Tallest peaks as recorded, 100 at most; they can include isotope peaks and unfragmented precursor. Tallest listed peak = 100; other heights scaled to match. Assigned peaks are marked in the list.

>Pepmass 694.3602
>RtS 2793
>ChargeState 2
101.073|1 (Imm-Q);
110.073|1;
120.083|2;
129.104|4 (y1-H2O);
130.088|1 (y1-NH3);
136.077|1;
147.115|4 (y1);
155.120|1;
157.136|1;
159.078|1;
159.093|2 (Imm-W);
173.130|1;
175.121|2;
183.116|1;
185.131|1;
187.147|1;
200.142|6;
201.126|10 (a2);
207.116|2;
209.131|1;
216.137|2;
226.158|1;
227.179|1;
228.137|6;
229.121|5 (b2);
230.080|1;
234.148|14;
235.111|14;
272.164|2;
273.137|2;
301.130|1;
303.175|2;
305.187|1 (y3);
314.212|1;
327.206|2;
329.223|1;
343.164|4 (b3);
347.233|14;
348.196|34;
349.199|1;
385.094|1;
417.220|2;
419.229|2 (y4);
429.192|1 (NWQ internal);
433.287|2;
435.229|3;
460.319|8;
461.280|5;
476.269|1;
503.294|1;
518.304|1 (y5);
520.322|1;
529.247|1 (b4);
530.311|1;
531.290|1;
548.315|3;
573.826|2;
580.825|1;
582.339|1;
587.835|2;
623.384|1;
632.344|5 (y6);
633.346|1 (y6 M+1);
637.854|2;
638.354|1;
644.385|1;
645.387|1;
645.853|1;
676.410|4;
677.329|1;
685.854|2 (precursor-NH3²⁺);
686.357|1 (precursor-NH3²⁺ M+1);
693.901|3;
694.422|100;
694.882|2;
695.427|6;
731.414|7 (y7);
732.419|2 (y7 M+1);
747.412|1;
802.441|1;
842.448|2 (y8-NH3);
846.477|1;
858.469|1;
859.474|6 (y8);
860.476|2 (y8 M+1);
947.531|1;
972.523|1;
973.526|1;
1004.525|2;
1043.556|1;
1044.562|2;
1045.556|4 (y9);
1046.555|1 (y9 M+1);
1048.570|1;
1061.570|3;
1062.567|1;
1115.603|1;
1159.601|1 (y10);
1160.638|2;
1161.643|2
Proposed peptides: {"EVNWQVNVNGTK": "98%"}
Monoisotopic mass: 1386.6892 Da
Mass error: +12.0 ppm
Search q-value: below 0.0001
Precursor neutral mass: 1386.706 Da
Order not shown by the fragments: E1-V2, G10-T11

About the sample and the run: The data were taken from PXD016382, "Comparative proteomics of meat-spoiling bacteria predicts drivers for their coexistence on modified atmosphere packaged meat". Sample details: material: bacterial cells; medium: meat simulation medium; time: exponential growth phase. For digestion, trypsin was used. MS instrument: Q Exactive HF-X | fragmentation: HCD.